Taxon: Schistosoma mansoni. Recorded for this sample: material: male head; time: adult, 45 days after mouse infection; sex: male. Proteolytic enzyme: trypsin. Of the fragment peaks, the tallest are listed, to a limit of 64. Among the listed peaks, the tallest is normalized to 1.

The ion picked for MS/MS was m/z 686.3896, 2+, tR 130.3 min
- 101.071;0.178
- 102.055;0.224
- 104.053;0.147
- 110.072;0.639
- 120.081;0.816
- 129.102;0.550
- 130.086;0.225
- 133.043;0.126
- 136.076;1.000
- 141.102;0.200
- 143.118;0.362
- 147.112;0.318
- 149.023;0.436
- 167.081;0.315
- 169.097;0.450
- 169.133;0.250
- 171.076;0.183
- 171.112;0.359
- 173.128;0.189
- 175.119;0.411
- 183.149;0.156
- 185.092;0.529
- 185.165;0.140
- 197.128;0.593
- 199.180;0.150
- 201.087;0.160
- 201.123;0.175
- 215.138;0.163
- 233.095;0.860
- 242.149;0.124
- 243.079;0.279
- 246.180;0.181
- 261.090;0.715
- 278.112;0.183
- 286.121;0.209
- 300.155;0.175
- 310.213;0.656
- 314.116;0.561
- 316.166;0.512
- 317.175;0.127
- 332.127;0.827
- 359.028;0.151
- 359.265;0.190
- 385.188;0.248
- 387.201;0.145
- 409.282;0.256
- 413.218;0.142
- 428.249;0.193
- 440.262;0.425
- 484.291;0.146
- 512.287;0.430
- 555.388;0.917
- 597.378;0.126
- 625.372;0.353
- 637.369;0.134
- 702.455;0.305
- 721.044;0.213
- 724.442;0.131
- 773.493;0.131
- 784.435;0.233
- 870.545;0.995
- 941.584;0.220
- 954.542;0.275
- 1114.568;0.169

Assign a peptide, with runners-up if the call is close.
  EMAVAPAFPVIVK [very strong]

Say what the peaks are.
a1: 102.055
imm. M: 104.053
imm. F: 120.081
y1-H2O: 129.102
y1-NH3: 130.086
y1: 147.112
a2: 233.095
int(AVA): 242.149
b2-H2O: 243.079
y2: 246.180
b2: 261.090
int(PVI): 310.213
b3-H2O: 314.116
int(PAF): 316.166
b3: 332.127
y3: 359.265
int(APAF): 387.201
int(PVIV): 409.282
int(PAFP): 413.218
int(PAFPV): 512.287
y5: 555.388
int(PAFPVI): 625.372
y6: 702.455
y7: 773.493
y8: 870.545
y9: 941.584

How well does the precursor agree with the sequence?
theoretical_mz=686.3889; error=+1.1 ppm.

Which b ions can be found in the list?
b2 and b3.

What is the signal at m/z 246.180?
It is y2 at m/z 246.180: the last 2 residues (VK), charge 1+.